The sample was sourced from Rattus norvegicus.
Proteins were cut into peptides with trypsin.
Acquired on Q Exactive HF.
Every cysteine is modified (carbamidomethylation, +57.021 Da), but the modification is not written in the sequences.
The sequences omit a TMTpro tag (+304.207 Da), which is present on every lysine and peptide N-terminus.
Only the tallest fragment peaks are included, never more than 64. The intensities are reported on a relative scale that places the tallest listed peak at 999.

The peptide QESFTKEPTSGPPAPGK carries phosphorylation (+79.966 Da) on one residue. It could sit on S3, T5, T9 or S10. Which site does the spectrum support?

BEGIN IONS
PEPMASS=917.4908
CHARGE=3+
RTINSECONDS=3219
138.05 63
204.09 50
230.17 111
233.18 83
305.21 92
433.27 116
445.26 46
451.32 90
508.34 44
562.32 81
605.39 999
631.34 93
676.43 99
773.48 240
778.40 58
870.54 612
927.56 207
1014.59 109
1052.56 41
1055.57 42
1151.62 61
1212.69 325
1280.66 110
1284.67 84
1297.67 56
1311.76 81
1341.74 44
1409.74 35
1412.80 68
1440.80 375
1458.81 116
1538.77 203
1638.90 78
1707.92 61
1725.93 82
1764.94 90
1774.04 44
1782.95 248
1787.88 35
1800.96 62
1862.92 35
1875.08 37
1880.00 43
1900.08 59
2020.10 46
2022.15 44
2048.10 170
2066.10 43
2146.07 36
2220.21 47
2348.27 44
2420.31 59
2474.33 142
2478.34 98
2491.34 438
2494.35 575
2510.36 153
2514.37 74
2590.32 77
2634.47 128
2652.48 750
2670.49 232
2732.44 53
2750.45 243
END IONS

S3 fits y13 at 1875.08 and y14 at 2022.15; the alternative, T5, fails to. It is S3, and not T9, that fits y10 at 1212.69, b7 at 1538.77 and y12 at 1774.04. There is a fit between y8 at 1014.59, y10 at 1212.69 and b7 at 1538.77 and S3, and none between y8 at 1014.59, y10 at 1212.69 and b7 at 1538.77 and S10. So it is S3: QES[Phospho]FTKEPTSGPPAPGK.

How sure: almost certain, 98%
Marked peaks: 451.32 = y1 +K | 508.34 = y2 +G | 605.39 = y3 +P | 676.43 = y4 +A | 773.48 = y5 +P | 870.54 = y6 +P | 927.56 = y7 +G | 1014.59 = y8 +S | 1212.69 = y10 +PT | 1341.74 = y11 +E | 1774.04 = y12 +K | 1875.08 = y13 +T | 2022.15 = y14 +F | 433.27 = b1 +Q | 562.32 = b2 +E | 1409.74 = b6 | 1538.77 = b7 +E | 2146.07 = b14 | 2220.21 = y16-H3PO4 | 631.34 = b3-H3PO4 | 778.40 = b4-H3PO4 | 1311.76 = b6-H3PO4 | 1440.80 = b7-H3PO4 | 1638.90 = b9-H3PO4 | 1725.93 = b10-H3PO4 | 1782.95 = b11-H3PO4 | 1862.92 = b11-H2O | 1880.00 = b12-H3PO4 | 2048.10 = b14-H3PO4 | 2750.45 = precursor | 305.21 = cleaved tag